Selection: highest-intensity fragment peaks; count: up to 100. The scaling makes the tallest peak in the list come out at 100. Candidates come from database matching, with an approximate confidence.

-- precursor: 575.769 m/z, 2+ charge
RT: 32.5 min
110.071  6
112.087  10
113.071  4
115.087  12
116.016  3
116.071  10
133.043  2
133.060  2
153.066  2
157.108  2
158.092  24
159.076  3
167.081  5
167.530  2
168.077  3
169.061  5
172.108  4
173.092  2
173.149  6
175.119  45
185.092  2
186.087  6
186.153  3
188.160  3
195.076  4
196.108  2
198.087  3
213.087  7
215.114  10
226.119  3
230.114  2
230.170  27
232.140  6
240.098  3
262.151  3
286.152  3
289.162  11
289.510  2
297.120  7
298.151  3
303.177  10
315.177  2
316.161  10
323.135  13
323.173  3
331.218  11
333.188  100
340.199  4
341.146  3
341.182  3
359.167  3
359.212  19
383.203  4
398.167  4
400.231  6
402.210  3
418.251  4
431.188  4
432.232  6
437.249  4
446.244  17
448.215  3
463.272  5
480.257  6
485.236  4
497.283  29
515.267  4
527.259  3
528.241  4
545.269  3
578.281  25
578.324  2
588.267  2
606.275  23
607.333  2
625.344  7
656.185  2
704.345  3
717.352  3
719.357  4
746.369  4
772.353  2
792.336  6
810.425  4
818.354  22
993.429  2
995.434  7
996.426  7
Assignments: y_1 175.12 | y_2 232.14 | y_3 333.19 | y_4 448.22 | y_5 545.27 | y_7 792.34 | b_1 359.21 | b_2 446.24 | b_3 606.28 | b_5 818.35 | y_1-H2O 157.11 | y_1-NH3 158.09 | y_2-NH3 215.11 | y_3-H2O 315.18 | y_3-NH3 316.16 | y_4-NH3 431.19 | y_5-H2O 527.26 | y_5-NH3 528.24 | b_3-H2O 588.27 | a_1 331.22 | a_2 418.25 | a_3 578.28 | int(TG) 159.08 | int(PN(+0.98)-CO) 185.09 | int(PN(+0.98)) 213.09 | immonium R-NH3 112.09 | immonium C(cam) 133.04 | cleaved tag 230.17
Peptide: (+229.16)-ESC(+57.02)PN(+0.98)TGR (confidence 0.99)
Share of listed intensity explained: 58%
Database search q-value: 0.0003
Protein: Histone-lysine N-methyltransferase NSD2 (NSD2, O96028)
Position in protein: 205-212
Residues the ladder does not order: none

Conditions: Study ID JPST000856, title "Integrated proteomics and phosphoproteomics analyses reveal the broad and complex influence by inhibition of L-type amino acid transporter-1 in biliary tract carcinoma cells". The sample derives from Homo sapiens. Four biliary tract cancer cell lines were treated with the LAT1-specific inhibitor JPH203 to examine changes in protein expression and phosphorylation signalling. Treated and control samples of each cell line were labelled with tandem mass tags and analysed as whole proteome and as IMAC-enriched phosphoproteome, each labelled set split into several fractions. Sample details: strain: KKU-055; material: biliary tract cancer cells; extract: whole proteome. The sample was digested using trypsin. Analysis was carried out on Q Exactive.